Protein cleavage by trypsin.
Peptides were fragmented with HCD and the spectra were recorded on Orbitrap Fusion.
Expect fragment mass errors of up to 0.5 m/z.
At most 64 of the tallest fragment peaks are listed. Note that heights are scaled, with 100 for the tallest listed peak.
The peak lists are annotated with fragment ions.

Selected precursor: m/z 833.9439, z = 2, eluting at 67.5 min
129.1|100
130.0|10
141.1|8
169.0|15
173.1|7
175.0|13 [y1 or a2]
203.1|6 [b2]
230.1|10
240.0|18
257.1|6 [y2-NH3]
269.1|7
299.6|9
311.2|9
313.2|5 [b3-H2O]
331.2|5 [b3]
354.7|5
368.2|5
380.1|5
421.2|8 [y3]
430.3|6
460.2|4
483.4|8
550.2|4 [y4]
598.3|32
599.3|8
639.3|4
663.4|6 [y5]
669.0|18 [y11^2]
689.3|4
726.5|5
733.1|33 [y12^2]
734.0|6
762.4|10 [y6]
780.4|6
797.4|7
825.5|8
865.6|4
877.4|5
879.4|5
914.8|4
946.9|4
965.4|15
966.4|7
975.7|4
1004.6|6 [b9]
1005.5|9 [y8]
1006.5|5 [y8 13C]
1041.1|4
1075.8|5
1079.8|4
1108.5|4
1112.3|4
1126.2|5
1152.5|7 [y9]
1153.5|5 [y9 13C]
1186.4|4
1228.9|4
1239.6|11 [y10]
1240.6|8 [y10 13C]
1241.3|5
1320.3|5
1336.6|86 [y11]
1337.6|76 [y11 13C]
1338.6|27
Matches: {"TTKPSFQDVLEFVR": 0.99}
Mods: none
Elemental formula: C76H119N19O23
Error: +0.4 ppm
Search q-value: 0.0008
Precursor neutral mass: 1665.873 Da